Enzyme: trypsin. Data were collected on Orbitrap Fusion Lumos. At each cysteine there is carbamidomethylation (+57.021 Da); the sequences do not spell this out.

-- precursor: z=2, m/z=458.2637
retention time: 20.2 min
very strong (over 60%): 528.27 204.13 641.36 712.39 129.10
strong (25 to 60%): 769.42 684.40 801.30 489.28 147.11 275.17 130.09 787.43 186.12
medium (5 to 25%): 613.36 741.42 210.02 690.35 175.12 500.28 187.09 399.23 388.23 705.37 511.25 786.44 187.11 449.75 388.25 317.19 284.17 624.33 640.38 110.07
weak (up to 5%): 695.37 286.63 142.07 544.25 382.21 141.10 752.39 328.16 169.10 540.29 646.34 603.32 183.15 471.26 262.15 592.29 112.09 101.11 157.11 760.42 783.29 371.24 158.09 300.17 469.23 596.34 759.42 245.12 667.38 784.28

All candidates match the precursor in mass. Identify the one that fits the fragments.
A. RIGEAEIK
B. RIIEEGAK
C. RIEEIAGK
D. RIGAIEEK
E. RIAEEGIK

Best fit: C
Number of matched b and y ions: 4 for A, 6 for B, 11 for C, 5 for D and 5 for E.

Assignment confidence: 99%
What each peak is: {"101.11": "imm(K)", "112.09": "imm(R-NH3)", "129.10": "y1-H2O+", "130.09": "y1-NH3+", "147.11": "y1+", "186.12": "y2-H2O+", "187.11": "y2-NH3+", "204.13": "y2+", "275.17": "y3+", "371.24": "a3+", "382.21": "b3-NH3+", "388.25": "y4+", "399.23": "b3+", "449.75": "prec-NH3++", "500.28": "a4+", "511.25": "b4-NH3+", "528.27": "b4+", "613.36": "a5+", "624.33": "b5-NH3+", "641.36": "b5+", "646.34": "y6+", "684.40": "a6+", "695.37": "b6-NH3+", "712.39": "b6+", "741.42": "a7+", "752.39": "b7-NH3+", "759.42": "y7+", "769.42": "b7+"}